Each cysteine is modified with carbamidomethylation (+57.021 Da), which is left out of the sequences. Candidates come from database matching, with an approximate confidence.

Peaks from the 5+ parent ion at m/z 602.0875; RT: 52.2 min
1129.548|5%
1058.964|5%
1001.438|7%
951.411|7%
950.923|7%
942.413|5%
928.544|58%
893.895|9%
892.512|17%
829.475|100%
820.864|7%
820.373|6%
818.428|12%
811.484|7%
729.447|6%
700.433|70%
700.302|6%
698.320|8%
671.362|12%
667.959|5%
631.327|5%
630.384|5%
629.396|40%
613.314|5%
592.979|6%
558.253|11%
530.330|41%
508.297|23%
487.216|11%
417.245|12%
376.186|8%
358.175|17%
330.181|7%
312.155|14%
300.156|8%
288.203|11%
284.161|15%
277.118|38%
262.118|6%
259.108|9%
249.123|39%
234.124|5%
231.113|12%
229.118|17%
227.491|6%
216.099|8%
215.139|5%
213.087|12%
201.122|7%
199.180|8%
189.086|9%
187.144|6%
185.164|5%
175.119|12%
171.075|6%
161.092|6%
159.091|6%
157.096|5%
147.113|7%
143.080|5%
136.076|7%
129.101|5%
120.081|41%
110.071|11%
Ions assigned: 110.071 imm(H); 120.081 imm(F); 136.076 imm(Y); 161.092 a2; 171.075 b2-H2O; 175.119 y1; 189.086 b2; 284.161 b3-H2O; 508.297 y4; 613.314 b6-H2O; 631.327 b6; 667.959 y16³⁺; 671.362 y5; 698.320 y11²⁺; 818.428 y6; 820.373 y13²⁺; 893.895 y14²⁺; 942.413 y15-NH3²⁺; 950.923 y15²⁺; 1001.438 y16²⁺; 1129.548 y9
Interpretation: STLIDTLFNTNFEDHESSHFYPHVR
Conf.: 99%
Modifications: none
Mass error: +2.2 ppm
Bonds covered: 12 of 24
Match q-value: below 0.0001
From protein: Septin-10 (SEPTIN10, Q2KJB1)
Species: Bos taurus
Likely also present: EFVEAVLELR (2+), giving 277.118 b2; 288.203 y2; 376.186 b3; 417.245 y3; 530.330 y4; 629.396 y5; 700.433 y6; 829.475 y7; 928.544 y8

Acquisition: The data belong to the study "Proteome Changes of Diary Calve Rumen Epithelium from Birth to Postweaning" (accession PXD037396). Sample origin: Bos taurus. The sample: strain: Holstein; material: rumen epithelium. Proteins were cut into peptides with trypsin. Spectra from Q Exactive HF, fragmentation method HCD.